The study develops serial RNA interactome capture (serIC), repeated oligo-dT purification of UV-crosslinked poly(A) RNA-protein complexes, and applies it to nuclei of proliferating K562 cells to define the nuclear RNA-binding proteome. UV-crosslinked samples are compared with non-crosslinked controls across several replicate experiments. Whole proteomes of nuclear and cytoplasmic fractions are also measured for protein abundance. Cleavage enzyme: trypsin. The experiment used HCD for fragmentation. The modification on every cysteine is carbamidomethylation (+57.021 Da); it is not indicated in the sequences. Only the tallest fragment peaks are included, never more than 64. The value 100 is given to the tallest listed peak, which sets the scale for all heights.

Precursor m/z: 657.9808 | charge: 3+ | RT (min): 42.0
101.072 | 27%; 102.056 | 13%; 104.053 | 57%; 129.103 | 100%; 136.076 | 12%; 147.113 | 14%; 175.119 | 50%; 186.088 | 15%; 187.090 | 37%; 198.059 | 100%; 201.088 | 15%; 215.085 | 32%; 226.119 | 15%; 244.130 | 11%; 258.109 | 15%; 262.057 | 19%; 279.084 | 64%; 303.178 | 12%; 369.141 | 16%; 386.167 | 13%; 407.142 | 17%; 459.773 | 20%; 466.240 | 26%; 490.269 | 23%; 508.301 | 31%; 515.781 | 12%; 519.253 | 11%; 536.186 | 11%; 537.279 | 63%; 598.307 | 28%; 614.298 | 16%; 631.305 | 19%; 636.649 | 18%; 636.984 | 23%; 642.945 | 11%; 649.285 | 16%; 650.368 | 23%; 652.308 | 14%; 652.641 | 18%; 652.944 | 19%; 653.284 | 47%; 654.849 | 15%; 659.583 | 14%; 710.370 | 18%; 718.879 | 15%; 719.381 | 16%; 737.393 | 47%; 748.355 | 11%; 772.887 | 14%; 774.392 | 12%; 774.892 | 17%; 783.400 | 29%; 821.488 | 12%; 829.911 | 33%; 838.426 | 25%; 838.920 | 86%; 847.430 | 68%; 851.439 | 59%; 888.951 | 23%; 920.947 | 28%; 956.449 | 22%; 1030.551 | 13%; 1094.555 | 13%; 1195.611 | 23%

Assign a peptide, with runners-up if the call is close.
MM(+15.99)QEQITDKNSLAYQR [highly likely, 95%] / M(+15.99)MQEQITDKNSLAYQR [less likely, 5%]

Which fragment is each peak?
101.07 is Q immonium | 102.06 is E immonium | 104.05 is M immonium | 136.08 is Y immonium | 175.12 is y1 | 215.09 is b2-CH4SO | 244.13 is int. DK | 258.11 is int. QE | 279.08 is b2 | 303.18 is y2 | 386.17 is int. QEQ | 407.14 is b3 | 466.24 is y3 | 490.27 is y8 2+ | 536.19 is b4 | 537.28 is y4 | 598.31 is y10 2+ | 614.30 is y15 3+ | 636.65 is p-CH4SO 3+ | 636.98 is p-CH4SO 3+ iso1 | 650.37 is y5 | 652.31 is p-NH3 3+ | 652.64 is p-NH3 3+ iso1 | 654.85 is y11 2+ | 710.37 is y12-NH3 2+ | 718.88 is y12 2+ | 719.38 is y6-H2O | 737.39 is y6 | 774.39 is y13-H2O 2+ | 774.89 is y13-NH3 2+ | 783.40 is y13 2+ | 838.43 is y14-H2O 2+ | 838.92 is y14-NH3 2+ | 847.43 is y14 2+ | 851.44 is y7 | 888.95 is y15-CH4SO 2+ | 920.95 is y15 2+ | 1094.56 is y9 | 1195.61 is y10